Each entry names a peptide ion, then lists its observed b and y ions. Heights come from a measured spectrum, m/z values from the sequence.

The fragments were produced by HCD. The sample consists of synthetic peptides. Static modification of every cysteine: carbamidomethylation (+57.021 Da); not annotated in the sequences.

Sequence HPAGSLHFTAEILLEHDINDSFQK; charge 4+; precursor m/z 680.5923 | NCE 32
> 147.113   720 <y1+>
> 235.119   708 <b2+>
> 350.680   967 <b7++>
> 509.272   258 <y4+>
> 552.259   638 <y9++>
> 563.294   673 <b6+>
> 574.778   940 <b11++>
> 631.320   839 <b12++>
> 673.323   198 <y11++>
> 687.862   237 <b13++>
> 699.357   221 <b19+++>
> 700.353   463 <b7+>
> 719.692   210 <y18+++>
> 738.342   250 <y6+>
> 786.397   254 <y20+++>
> 786.407   254 <y13++>
> 829.083   208 <y22+++>
> 851.426   321 <y7+>
> 861.434   1000 <y23+++>
> 886.447   281 <y15++>
> 936.971   265 <y16++>
> 966.453   634 <y8+>
> 1010.505   623 <y17++>
> 1103.512   250 <y9+>
> 1232.554   327 <y10+>
> 1345.638   251 <y11+>

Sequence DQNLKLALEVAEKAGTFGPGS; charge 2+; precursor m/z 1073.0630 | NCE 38
> 244.093   1000 <b2+>
> 260.124   352 <y3+>
> 317.146   230 <y4+>
> 358.136   921 <b3+>
> 464.214   48 <y5+>
> 471.220   284 <b4+>
> 599.315   41 <b5+>
> 712.399   259 <b6+>
> 783.436   114 <b7+>
> 821.415   126 <y9+>
> 896.520   32 <b8+>
> 950.458   45 <y10+>
> 1021.495   73 <y11+>
> 1025.563   26 <b9+>
> 1120.563   46 <y12+>
> 1249.606   25 <y13+>

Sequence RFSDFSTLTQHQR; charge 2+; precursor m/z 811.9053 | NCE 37
> 175.119   682 <y1+>
> 303.178   210 <y2+>
> 440.236   132 <y3+>
> 506.236   1000 <b4+>
> 669.343   114 <y5+>
> 724.849   127 <b12++>
> 841.384   128 <b7+>
> 883.474   147 <y7+>
> 954.468   144 <b8+>
> 970.506   177 <y8+>
> 1055.516   116 <b9+>
> 1117.575   577 <y9+>
> 1183.574   344 <b10+>
> 1319.634   136 <y11+>
> 1320.633   324 <b11+>

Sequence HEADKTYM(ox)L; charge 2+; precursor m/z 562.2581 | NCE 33
> 132.102   20 <y1+>
> 267.109   1000 <b2+>
> 279.137   351 <y2+>
> 338.146   91 <b3+>
> 341.661   49 <b6++>
> 423.193   130 <b7++>
> 442.201   157 <y3+>
> 453.173   198 <b4+>
> 496.711   91 <b8++>
> 543.248   33 <y4+>
> 581.268   179 <b5+>
> 671.343   76 <y5+>
> 682.315   103 <b6+>
> 786.370   58 <y6+>
> 845.379   136 <b7+>
> 857.407   375 <y7+>
> 986.450   238 <y8+>

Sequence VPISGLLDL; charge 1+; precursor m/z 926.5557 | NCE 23
> 197.128   54 <b2+>
> 310.213   64 <b3+>
> 360.213   44 <y3+>
> 397.245   169 <b4+>
> 454.266   117 <b5+>
> 567.350   812 <b6+>
> 617.350   336 <y6+>
> 680.434   889 <b7+>
> 730.435   49 <y7+>
> 795.461   1000 <b8+>
> 827.487   223 <y8+>

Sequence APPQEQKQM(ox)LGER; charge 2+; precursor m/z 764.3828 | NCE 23
> 169.097   204 <b2+>
> 175.119   55 <y1+>
> 266.150   16 <b3+>
> 304.162   17 <y2+>
> 361.183   69 <y3+>
> 394.208   33 <b4+>
> 474.267   28 <y4+>
> 523.251   61 <b5+>
> 621.302   63 <y5+>
> 651.310   52 <b6+>
> 680.338   868 <y11++>
> 728.864   1000 <y12++>
> 749.361   107 <y6+>
> 779.405   84 <b7+>
> 877.456   62 <y7+>
> 907.463   28 <b8+>
> 1005.515   101 <y8+>
> 1134.557   54 <y9+>
> 1167.583   25 <b10+>
> 1262.616   32 <y10+>
> 1353.647   29 <b12+>
> 1359.669   315 <y11+>